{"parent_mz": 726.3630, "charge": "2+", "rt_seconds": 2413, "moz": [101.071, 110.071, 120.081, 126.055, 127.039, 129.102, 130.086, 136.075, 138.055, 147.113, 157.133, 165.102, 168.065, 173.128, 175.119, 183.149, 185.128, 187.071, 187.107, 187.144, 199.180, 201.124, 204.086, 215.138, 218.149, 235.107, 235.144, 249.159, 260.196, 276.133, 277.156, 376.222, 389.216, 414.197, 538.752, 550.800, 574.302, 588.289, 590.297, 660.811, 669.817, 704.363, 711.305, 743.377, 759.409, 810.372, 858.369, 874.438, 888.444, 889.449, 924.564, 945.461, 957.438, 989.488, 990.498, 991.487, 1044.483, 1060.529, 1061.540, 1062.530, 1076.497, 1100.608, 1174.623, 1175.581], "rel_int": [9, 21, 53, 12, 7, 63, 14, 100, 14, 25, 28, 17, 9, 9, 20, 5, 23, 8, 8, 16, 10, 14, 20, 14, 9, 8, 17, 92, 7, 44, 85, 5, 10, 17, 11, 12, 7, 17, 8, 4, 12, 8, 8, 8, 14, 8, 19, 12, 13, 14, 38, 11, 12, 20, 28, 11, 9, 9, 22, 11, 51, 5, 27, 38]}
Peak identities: 574.302 -> y_5 | 759.409 -> y_7 +GK | 874.438 -> y_8 +D | 1076.497 -> y_10 +SD | 538.752 -> y_10++ | 1175.581 -> y_11 +V | 588.289 -> y_11++ | 669.817 -> y_12++ +Y | 277.156 -> b_2 +IY | 376.222 -> b_3 +V | 660.811 -> b_12++ | 201.124 -> y_2-H2O | 249.159 -> a_2 | 187.107 -> VS internal | 235.107 -> FS internal | 110.071 -> imm(H) | 120.081 -> imm(F) | 136.075 -> imm(Y)
Call: IYVSDDGKAHFSI
Confidence: 0.99
Chemical formula: C66H98N16O21 | Monoisotopic mass: 1450.7092 Da | Precursor mass error: +1.5 ppm | Explained intensity: 43% | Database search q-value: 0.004 | Precursor neutral mass: 1450.711 Da | Order not shown by the fragments: S4-D5, G7-K8, A9-S12

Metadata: The peptides result from digestion with trypsin.